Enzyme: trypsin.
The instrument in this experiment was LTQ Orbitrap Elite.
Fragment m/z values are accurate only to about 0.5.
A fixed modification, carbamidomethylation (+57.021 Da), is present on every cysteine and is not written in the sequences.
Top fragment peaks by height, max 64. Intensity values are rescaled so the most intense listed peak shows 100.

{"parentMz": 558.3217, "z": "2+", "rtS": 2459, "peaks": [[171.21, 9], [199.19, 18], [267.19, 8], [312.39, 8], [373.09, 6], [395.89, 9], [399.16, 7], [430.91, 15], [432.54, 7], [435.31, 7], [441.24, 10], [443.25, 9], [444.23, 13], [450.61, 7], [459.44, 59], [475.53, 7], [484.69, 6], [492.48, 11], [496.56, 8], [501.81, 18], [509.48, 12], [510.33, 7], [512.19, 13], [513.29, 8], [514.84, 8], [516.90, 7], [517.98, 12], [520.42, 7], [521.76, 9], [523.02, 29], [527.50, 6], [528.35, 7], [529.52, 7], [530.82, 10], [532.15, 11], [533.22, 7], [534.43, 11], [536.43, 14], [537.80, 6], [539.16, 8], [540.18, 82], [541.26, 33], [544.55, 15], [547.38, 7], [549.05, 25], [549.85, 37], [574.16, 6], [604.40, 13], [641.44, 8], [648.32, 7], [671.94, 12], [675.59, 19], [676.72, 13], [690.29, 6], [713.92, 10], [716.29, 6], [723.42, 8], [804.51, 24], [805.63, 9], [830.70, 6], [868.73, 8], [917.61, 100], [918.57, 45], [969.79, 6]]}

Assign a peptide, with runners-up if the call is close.
VVIEAENLTK
Conf.: very high

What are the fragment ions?
y5 604.40, y7 804.51, y8 917.61, y8²⁺ 459.44, b2 199.19, b3 312.39, b4 441.24, b6 641.44, a2 171.21, y7 isotope 805.63, y8 isotope 918.57

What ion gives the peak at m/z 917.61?
The annotation at m/z 917.61 is y8, which stands for the last 8 residues (IEAENLTK), charge 1+.

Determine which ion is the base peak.
m/z 917.61 is identified as y8, representing the last 8 residues (IEAENLTK), charge 1+.